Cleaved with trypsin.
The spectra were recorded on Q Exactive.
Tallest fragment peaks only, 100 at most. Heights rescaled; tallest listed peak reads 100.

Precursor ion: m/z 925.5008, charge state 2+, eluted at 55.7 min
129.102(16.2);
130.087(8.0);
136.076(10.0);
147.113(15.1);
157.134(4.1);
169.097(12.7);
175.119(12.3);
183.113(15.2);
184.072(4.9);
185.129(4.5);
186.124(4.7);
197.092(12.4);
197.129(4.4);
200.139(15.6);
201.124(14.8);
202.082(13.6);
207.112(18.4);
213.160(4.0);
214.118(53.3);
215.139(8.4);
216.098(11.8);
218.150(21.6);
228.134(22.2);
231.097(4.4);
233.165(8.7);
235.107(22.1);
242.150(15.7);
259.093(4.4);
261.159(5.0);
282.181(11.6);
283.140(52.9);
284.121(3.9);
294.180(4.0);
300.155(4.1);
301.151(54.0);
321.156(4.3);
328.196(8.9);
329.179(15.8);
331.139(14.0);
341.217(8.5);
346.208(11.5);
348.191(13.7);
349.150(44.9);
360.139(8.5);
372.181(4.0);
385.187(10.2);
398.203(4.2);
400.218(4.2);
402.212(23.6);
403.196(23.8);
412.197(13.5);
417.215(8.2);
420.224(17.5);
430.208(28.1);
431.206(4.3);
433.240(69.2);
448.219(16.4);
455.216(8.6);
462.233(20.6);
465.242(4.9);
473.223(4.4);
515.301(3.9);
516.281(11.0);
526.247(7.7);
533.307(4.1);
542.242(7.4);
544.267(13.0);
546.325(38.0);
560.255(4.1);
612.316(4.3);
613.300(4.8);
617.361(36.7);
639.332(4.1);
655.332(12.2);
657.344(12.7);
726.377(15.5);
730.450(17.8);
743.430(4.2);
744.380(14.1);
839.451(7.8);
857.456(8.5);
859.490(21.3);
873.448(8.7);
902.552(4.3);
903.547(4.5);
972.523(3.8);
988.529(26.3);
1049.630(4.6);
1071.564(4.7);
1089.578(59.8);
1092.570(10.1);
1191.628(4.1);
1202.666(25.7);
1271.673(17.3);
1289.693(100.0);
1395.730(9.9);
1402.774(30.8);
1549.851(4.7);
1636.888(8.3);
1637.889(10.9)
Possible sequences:
1. VNSFISLTEELALSQAK | 99%
Formula: C82H136N20O28
Theoretical neutral mass: 1848.9833 Da
Mass error: +2.0 ppm
Share of listed intensity explained: 72%
Annotation: y1 at 147.113, y2 at 218.150, y3 at 346.208, y4 at 433.240, y5 at 546.325, y6 at 617.361, y7 at 730.450, y8 at 859.490, y9 at 988.529, y10 at 1089.578, y11 at 1202.666, y12 at 1289.693, y13 at 1402.774, y14 at 1549.851, y15 at 1636.888, b2 at 214.118, b3 at 301.151, b4 at 448.219, y1-H2O at 129.102, y1-NH3 at 130.087, y2-H2O at 200.139, y2-NH3 at 201.124, y3-H2O at 328.196, y3-NH3 at 329.179, y10-H2O at 1071.564, y12-H2O at 1271.673, b2-NH3 at 197.092, b3-H2O at 283.140, b3-NH3 at 284.121, b4-H2O at 430.208, a2 at 186.124, a4 at 420.224, int. LA-CO at 157.134, int. NS-H2O at 184.072, int. LA at 185.129, int. LT-H2O at 197.129, int. NS at 202.082, int. SF-CO at 207.112, int. LT at 215.139, int. SQ at 216.098, int. TE at 231.097, int. FI-CO at 233.165, int. SF at 235.107, int. EE at 259.093, int. FI at 261.159, int. NSF-H2O at 331.139, int. SFI at 348.191, int. NSF at 349.150, int. TEE at 360.139, int. ALSQ at 400.218, int. NSFI at 462.233, int. LTEE at 473.223, y15 13C at 1637.889